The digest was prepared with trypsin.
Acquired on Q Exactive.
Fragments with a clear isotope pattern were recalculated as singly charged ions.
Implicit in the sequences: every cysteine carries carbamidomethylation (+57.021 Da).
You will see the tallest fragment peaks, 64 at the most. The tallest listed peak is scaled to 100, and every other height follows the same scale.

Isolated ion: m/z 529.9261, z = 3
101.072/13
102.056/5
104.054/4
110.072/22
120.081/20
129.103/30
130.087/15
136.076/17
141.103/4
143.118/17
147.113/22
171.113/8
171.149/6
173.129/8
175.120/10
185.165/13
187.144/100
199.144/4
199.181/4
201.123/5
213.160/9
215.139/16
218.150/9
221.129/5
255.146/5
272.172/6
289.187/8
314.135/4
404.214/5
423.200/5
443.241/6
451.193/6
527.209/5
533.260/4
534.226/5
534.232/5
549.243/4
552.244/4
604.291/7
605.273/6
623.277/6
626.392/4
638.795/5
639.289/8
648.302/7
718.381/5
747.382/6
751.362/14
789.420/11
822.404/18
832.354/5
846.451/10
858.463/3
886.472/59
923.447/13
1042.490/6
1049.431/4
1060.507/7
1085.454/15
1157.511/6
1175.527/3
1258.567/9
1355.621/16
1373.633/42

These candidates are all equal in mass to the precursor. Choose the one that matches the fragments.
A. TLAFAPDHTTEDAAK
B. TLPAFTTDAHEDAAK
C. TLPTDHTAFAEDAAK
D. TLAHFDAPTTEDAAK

Candidate C: TLPTDHTAFAEDAAK.

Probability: 0.99
Identified fragments: 102.056 imm. E, 110.072 imm. H, 120.081 imm. F, 129.103 y1-H2O, 130.087 y1-NH3, 147.113 y1, 187.144 a2, 201.123 y2-NH3, 215.139 b2, 218.150 y2, 289.187 y3, 314.135 internal PTD, 404.214 y4, 451.193 internal PTDH, 533.260 y5, 552.244 internal PTDHT, 604.291 y6, 623.277 internal PTDHTA, 638.795 y12²⁺, 751.362 y7, 822.404 y8, 923.447 y9, 1042.490 y10-H2O, 1060.507 y10, 1175.527 y11, 1258.567 y12-H2O, 1355.621 y13-H2O, 1373.633 y13